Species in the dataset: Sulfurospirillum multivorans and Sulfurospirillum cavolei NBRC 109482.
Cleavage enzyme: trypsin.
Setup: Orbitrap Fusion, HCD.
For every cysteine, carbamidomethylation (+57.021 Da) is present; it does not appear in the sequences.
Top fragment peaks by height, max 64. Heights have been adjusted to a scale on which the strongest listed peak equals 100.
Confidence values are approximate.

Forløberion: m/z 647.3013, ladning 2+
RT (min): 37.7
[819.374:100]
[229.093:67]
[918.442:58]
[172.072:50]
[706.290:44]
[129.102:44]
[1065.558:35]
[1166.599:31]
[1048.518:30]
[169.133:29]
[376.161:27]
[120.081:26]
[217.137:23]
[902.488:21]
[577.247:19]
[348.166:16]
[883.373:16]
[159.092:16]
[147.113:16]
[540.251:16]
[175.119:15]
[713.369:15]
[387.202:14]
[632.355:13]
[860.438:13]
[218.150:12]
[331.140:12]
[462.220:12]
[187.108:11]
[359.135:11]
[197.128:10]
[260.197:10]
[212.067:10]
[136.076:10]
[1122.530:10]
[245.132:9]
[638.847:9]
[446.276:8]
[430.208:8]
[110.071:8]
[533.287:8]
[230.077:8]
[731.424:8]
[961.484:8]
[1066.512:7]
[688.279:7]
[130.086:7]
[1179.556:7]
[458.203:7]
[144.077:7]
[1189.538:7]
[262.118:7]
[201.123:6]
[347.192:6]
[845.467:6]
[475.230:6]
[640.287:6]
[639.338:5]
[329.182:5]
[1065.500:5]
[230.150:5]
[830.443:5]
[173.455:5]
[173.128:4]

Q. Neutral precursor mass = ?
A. Using (m/z − 1.00728) × 2, the mass is 1292.588 Da.

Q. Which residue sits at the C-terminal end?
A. Lysine, written K.

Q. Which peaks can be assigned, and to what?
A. 147.113: y(1), 218.150: y(2), 347.192: y(3), 462.220: y(4), 577.247: y(5), 706.290: y(6), 819.374: y(7), 918.442: y(8), 1065.500: y(9), 1122.530: y(10), 1179.556: y(11), 172.072: b(2), 229.093: b(3), 376.161: b(4), 475.230: b(5), 129.102: y(1)-H2O, 130.086: y(1)-NH3, 201.123: y(2)-NH3, 329.182: y(3)-H2O, 688.279: y(6)-H2O, 212.067: b(3)-NH3, 359.135: b(4)-NH3, 458.203: b(5)-NH3, 144.077: a(2), 348.166: a(4), 262.118: int(GGF), 120.081: imm F

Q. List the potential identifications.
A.
- NGGFVIEDDEAK: almost certain
Probably co-isolated: KTYGNVVMGGLR, 2+, precursor 647.85. Ions: 175.119: y(1), 230.150: b(2), 533.287: y(5), 632.355: y(6), 731.424: y(7), 845.467: y(8), 902.488: y(9), 1166.599: y(11)